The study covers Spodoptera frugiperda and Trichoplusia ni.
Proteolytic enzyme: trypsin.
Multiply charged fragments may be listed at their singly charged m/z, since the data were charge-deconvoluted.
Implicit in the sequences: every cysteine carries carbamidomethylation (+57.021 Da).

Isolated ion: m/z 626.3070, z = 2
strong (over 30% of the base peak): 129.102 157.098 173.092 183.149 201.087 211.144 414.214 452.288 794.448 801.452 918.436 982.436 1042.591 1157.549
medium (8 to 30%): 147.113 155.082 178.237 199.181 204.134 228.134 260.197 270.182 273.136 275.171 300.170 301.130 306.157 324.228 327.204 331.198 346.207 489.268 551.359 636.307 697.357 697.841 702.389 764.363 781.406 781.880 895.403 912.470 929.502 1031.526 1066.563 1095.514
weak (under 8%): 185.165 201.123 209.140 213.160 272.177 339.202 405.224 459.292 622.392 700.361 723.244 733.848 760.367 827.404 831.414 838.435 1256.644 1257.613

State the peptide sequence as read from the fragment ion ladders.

The precursor's neutral mass is 1250.599 Da, given m/z 626.3070 and charge 2+.

y series, reading in from the C-terminus, initial value water plus a proton (19.018):
y1 147.113: +128.095 = K
y2 260.197: +113.084 = L/I
y? 489.268: +229.071 = a mass that would fit D + N
y? 636.307: +147.039 = M(+15.99)
y? 764.363: +128.056 = Q
y? 895.403: +131.040 = M
y? 982.436: +87.033 = S
y? 1095.514: +113.078 = L/I
From the last y ion to the whole peptide (MH+): 156.09 = a mass that would fit R, or G + V

b series, N-terminal residue first, counted from a proton (1.007):
b? 157.098: +156.091 = a mass that would fit R, or G + V
b? 270.182: +113.084 = L/I

Partial sequence: {156.091}LSMQM(ox){229.071}LK. Read L as L or I.

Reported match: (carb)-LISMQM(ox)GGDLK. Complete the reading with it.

156.091 = (carb)-L (calculated 156.090)
229.071 = GGD (calculated 229.070)
Calculated mass 1250.600 Da; observed 1250.599 Da.

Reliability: good
Marked peaks:
- y(1) +K, 147.11
- y(2) +L, 260.20
- y(5) +GGD, 489.27
- y(6) +M(ox), 636.31
- y(7) +Q, 764.36
- y(8) +M, 895.40
- y(9) +S, 982.44
- y(10) +I, 1095.51
- b(1) +(carb)-L, 157.10
- b(2) +I, 270.18
- y(7)-64, 700.36
- y(9)-64, 918.44
- y(10)-64, 1031.53
- b(3)-18, 339.20
- a(1), 129.10